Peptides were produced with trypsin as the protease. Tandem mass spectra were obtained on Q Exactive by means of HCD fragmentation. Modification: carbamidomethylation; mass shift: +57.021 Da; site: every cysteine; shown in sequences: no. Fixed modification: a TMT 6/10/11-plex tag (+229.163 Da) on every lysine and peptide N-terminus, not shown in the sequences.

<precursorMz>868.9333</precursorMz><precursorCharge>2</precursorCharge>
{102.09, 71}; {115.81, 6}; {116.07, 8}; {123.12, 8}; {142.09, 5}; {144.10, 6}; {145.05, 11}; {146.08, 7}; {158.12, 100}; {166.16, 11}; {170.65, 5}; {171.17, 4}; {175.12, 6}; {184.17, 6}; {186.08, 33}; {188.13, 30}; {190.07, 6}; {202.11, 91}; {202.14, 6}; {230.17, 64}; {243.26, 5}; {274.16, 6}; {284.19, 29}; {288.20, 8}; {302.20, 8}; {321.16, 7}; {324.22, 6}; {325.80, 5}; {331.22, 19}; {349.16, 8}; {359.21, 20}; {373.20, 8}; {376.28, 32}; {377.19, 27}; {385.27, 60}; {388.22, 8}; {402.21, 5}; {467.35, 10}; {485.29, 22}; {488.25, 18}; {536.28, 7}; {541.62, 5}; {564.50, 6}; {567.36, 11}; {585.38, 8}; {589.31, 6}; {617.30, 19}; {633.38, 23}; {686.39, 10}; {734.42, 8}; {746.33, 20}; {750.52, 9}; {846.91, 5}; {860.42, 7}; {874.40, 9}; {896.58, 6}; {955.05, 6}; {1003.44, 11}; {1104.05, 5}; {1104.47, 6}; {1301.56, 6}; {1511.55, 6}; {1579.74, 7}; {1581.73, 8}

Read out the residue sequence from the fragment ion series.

The precursor sits at m/z 868.9333 with charge 2+, so the neutral mass is 1735.852 Da.

y series, read from the C-terminus, beginning at water plus a proton (19.018):
y1 376.28: +357.26 = K(+229.16)
y3 633.38: +257.10 = a gap (could be A + W, or C(+57.02) + P, or E + Q, in either order)
y4 734.42: +101.04 = T
How far from the last y ion to MH+? 1002.44 = a gap, left open

b series, read from the N-terminus, beginning at a proton (1.007):
b1 359.21: +358.20 = E with the terminal +229.16
b2 488.25: +129.04 = E
b3 617.30: +129.05 = E
b4 746.33: +129.03 = E
b5 874.40: +128.07 = Q
b6 1003.44: +129.04 = E

Sequence with mass gaps: EEEEQET[257.10 Da]K.

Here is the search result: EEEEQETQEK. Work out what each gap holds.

257.10: QE, 257.101 by calculation
Peptide mass: 1735.852 Da (calculated).

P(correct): 99%
Fragment assignments: 230.17 is whole tag, 331.22 is a1, 359.21 is b1, 376.28 is y1, 488.25 is b2, 589.31 is a3, 617.30 is b3, 633.38 is y3, 734.42 is y4, 746.33 is b4, 860.42 is precursor-NH3++, 874.40 is b5, 1003.44 is b6